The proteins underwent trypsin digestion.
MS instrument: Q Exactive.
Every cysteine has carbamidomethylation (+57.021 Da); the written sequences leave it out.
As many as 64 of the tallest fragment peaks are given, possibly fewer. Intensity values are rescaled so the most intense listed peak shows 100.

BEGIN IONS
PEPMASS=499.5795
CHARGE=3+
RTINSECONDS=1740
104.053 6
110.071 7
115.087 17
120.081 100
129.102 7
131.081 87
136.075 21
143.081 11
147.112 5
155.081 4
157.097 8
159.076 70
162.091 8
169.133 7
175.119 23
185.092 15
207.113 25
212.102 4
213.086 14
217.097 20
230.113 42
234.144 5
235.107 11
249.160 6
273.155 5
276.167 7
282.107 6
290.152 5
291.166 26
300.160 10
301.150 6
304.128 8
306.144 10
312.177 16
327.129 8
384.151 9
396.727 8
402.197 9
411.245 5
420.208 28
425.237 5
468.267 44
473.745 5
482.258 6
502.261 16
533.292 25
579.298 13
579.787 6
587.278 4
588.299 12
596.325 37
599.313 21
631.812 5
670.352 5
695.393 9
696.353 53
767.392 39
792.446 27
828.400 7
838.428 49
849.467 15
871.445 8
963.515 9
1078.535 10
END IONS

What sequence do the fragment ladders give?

The precursor ion (m/z 499.5795, charge 3+) has a neutral mass of 1495.717 Da.

From a start of water plus a proton (19.018), the y ions read from the C-terminal end:
y1 175.119: +156.101 = R
y2 312.177: +137.058 = H
y3 411.245: +99.068 = V
y4 468.267: +57.022 = G
y5 596.325: +128.058 = Q
y6 695.393: +99.068 = V
y7 792.446: +97.053 = P
y8 849.467: +57.021 = G
y9 963.515: +114.048 = N
y10 1078.535: +115.020 = D
Between the last y ion and the whole peptide (MH+): 418.19 = an unread stretch

What the steps support is <418.19>DNGPVQGVHR; they leave the rest open.

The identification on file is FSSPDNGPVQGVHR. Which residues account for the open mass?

The gap of 418.19 is FSSP, calculated 418.185.
Whole peptide: calculated 1495.717 Da, measured 1495.717.

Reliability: high
Interpreted peaks: {"110.07": "immonium H", "120.08": "immonium F", "175.12": "y1", "207.11": "a2", "217.10": "b2-18", "235.11": "b2", "290.15": "y5-17(2+)", "304.13": "b3-18", "312.18": "y2", "327.13": "int. PDN", "384.15": "int. PDNG", "396.73": "y7(2+)", "411.25": "y3", "425.24": "y8(2+)", "468.27": "y4", "473.75": "y9-17(2+)", "482.26": "y9(2+)", "579.30": "y5-17", "579.79": "y11-17(2+)", "588.30": "y11(2+)", "596.33": "y5", "631.81": "y12(2+)", "695.39": "y6", "792.45": "y7", "849.47": "y8", "963.52": "y9", "1078.54": "y10"}
Probable co-eluting peptide: ATDRPGVMAPPETR, 3+, precursor 499.92. Ions: y2 276.17, y4 502.26, y5 599.31, y6 670.35, b8 828.40